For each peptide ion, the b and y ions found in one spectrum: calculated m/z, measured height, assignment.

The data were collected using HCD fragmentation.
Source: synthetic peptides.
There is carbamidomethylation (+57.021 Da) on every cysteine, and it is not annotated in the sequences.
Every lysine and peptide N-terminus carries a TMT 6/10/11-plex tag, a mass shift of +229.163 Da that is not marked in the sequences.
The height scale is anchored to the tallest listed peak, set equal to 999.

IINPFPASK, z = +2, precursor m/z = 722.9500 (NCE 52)
343.254 (rel. 999) (b_1) / 376.276 (rel. 190) (y_1) / 456.338 (rel. 250) (b_2) / 463.308 (rel. 190) (y_2) / 534.345 (rel. 90) (y_3) / 570.381 (rel. 200) (b_3) /
631.398 (rel. 220) (y_4) / 667.434 (rel. 20) (b_4) / 778.466 (rel. 20) (y_5)

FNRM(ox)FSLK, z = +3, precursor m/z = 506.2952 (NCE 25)
245.184 (rel. 40) (y_2++) / 324.195 (rel. 699) (b_3++) / 376.276 (rel. 999) (y_1) / 377.239 (rel. 100) (b_1) / 397.713 (rel. 270) (b_4++) / 489.360 (rel. 779) (y_2) /
491.282 (rel. 90) (b_2) / 514.763 (rel. 120) (b_6++) / 571.305 (rel. 180) (b_7++) / 576.392 (rel. 779) (y_3) / 723.460 (rel. 480) (y_4) / 870.496 (rel. 200) (y_5)

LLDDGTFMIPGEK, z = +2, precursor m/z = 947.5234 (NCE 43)
343.254 (rel. 729) (b_1) / 376.276 (rel. 440) (y_1) / 456.338 (rel. 230) (b_2) / 505.318 (rel. 70) (y_2) / 562.340 (rel. 110) (y_3) / 571.365 (rel. 390) (b_3) /
659.393 (rel. 999) (y_4) / 686.392 (rel. 400) (b_4) / 743.414 (rel. 100) (b_5) / 772.477 (rel. 70) (y_5) / 844.461 (rel. 230) (b_6) / 903.517 (rel. 20) (y_6) /
991.530 (rel. 250) (b_7) / 1050.586 (rel. 10) (y_7) / 1122.570 (rel. 140) (b_8) / 1208.655 (rel. 20) (y_9) / 1235.654 (rel. 30) (b_9)